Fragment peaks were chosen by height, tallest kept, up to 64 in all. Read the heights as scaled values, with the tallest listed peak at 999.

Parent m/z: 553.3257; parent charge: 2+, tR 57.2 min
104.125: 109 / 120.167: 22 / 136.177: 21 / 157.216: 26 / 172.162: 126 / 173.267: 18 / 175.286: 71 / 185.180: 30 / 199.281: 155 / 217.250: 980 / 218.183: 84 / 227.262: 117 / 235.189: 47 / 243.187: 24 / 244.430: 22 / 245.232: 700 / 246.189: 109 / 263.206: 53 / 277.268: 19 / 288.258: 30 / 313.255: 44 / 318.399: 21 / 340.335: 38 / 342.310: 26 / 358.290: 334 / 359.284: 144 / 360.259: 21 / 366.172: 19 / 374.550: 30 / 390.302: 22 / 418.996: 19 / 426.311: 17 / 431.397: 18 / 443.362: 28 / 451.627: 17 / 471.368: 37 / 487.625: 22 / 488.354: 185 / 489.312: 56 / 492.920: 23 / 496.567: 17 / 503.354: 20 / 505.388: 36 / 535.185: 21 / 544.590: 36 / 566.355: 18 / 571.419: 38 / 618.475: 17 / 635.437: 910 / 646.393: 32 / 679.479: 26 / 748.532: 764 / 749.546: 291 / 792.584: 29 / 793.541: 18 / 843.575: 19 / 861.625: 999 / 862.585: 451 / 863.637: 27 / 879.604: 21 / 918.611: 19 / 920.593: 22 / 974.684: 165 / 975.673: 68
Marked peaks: no ion series assigned
First choice: MLLLFELAR (prob. 0.60)
Neutral mass: 1104.637 Da

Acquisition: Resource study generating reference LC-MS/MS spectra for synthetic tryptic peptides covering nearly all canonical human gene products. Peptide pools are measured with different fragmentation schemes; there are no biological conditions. Conditions of this sample: run type: standard. Fragmentation was done with HCD. The sample consists of synthetic peptides.